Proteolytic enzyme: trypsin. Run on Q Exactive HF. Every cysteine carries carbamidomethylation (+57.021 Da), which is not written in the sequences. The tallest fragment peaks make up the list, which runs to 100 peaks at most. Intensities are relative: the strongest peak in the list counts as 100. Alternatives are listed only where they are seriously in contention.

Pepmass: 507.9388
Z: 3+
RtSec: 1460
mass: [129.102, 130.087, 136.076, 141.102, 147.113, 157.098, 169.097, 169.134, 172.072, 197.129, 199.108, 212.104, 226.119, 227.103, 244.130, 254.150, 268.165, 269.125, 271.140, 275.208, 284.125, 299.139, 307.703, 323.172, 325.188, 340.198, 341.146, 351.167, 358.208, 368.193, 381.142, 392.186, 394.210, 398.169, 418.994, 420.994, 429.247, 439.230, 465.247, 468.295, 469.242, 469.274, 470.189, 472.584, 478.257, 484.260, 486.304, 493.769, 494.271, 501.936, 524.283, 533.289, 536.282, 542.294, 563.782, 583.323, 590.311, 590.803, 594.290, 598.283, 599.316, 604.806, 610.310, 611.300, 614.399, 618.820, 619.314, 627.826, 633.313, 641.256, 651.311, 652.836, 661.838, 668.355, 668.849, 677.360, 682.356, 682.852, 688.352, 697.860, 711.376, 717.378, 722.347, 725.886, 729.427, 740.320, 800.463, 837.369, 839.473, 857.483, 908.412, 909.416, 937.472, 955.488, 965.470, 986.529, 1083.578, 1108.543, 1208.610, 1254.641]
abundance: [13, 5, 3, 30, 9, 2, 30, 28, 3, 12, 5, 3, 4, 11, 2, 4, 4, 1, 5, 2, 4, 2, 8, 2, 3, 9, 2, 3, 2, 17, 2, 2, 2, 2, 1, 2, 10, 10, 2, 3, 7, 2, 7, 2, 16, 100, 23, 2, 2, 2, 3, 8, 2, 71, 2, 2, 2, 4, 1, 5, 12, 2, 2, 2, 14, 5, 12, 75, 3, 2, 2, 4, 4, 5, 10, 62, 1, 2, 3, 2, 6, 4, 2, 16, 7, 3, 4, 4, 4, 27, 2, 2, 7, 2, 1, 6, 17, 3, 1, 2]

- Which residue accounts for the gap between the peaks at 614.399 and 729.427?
  Gap 115.028: aspartate (D), residue mass 115.027.

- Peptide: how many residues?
  Residues: 15.

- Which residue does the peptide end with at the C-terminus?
  The residue is lysine (K).

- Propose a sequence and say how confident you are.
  {"APVGNPEGADKPNKK": "99%"}

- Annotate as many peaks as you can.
  147.113 y1, 275.208 y2, 486.304 y4, 614.399 y5, 307.703 y5++, 729.427 y6, 800.463 y7, 857.483 y8, 429.247 y8++, 986.529 y9, 493.769 y9++, 1083.578 y10, 542.294 y10++, 599.316 y11++, 1254.641 y12, 627.826 y12++, 677.360 y13++, 725.886 y14++, 484.260 y14+++, 169.097 b2, 268.165 b3, 325.188 b4, 439.230 b5, 536.282 b6, 722.347 b8, 908.412 b10, 688.352 b14++, 129.102 y1-H2O, 130.087 y1-NH3, 468.295 y4-H2O, 469.274 y4-NH3, 839.473 y8-H2O, 533.289 y10-H2O++, 590.311 y11-H2O++, 590.803 y11-NH3++, 618.820 y12-H2O++, 619.314 y12-NH3++, 668.355 y13-H2O++, 668.849 y13-NH3++, 717.378 y14-NH3++, 141.102 a2, 501.936 prec-H2O+++, 157.098 internal VG, 169.134 internal PV-CO, 172.072 internal GN, 197.129 internal PV, 199.108 internal PE-CO, 212.104 internal NP, 227.103 internal PE, 244.130 internal DK, 254.150 internal PVG, 269.125 internal GNP, 271.140 internal VGN, 284.125 internal PEG, 340.198 internal KPN, 341.146 internal NPE, 368.193 internal PVGN, 398.169 internal GNPE, 465.247 internal PVGNP, 470.189 internal PEGAD, 594.290 internal PVGNPE, 598.283 internal PEGADK, 494.271 y9++ iso1, 909.416 b10 iso1